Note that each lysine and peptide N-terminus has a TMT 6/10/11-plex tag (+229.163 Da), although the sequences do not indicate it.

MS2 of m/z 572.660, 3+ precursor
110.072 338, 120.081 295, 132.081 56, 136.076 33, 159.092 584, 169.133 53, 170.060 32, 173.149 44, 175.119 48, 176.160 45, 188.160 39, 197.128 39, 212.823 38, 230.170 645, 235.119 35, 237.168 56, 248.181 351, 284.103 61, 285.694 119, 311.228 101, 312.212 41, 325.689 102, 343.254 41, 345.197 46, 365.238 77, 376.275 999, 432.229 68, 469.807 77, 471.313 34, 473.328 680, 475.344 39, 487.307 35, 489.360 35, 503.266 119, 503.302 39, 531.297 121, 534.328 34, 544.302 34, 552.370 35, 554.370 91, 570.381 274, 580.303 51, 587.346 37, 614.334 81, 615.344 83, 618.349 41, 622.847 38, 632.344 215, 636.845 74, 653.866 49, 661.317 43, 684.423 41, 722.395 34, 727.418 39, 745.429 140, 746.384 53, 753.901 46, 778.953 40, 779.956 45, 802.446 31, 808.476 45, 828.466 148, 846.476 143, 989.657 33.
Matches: {"DSVTLTWNPPK": 0.99}
Modified residues: only the fixed ones
Molecular formula: C73[13C]8H128N16[15N]2O22
Theoretical neutral mass: 1714.9660 Da
Intensity explained: 59%
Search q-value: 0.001
Taxon: Equus caballus
Measured neutral mass: 1714.958 Da
Labelled peaks: 159.09 [imm W], 230.17 [tag ion], 237.17 [y_2^2], 285.69 [y_3^2], 345.20 [b_1], 376.28 [y_1], 432.23 [b_2], 473.33 [y_2], 503.30 [a_3], 531.30 [b_3], 552.37 [y_3-18], 570.38 [y_3], 614.33 [b_4-18], 632.34 [b_4], 684.42 [y_4], 727.42 [b_5-18], 745.43 [b_5], 828.47 [b_6-18], 846.48 [b_6]

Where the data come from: Derived from Equus caballus. Recorded for this sample: strain: Warmblood; material: gluteus medius muscle; mixed groups: myofibrillar myopathy and control horses in one TMT10 set; extract: RIPA buffer protein extract, tryptic peptides. Digestion: trypsin. Instrument | Q Exactive HF.